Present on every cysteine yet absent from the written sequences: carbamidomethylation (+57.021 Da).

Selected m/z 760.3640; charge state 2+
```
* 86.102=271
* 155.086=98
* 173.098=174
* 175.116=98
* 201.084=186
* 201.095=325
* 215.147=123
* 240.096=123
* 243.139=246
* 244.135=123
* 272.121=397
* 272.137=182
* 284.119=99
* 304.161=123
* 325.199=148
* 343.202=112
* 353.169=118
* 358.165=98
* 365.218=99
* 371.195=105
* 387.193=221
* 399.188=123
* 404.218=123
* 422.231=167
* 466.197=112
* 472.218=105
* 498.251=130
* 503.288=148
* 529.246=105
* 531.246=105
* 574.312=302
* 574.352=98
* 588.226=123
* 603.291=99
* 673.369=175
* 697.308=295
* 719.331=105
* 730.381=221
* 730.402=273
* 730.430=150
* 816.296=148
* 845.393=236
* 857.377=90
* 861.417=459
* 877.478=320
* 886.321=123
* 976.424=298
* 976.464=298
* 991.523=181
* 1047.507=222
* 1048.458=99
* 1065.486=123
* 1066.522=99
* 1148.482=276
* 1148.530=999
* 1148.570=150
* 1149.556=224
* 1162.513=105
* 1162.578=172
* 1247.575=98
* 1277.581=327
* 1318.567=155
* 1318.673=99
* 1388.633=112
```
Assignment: IEDGNNFGVAVQEK 0.99
Molecular formula: C65H102N18O24; Theoretical neutral mass: 1518.7314 Da; Explained intensity: 19%; Bond coverage: 8 of 13; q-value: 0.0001; Organism: Homo sapiens; Order not fixed by the main ion series: I1-E2, G4-N5, G8-V9, Q12-K14
Marked peaks: y(3) 404.22, y(4) 503.29, y(5) 574.31, y(7) 730.40, y(8) 877.48, y(9) 991.52, y(11) 1162.58, b(2) 243.14, b(3) 358.17, y(3)-NH3 387.19, y(13)-H2O 1388.63

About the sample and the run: The sample was obtained from Homo sapiens. Sample conditions: strain: induced pluripotent stem cell line 606A1, passage 46; material: cell lysate. Enzyme used for proteolysis: trypsin. Analysis was carried out on TripleTOF 5600.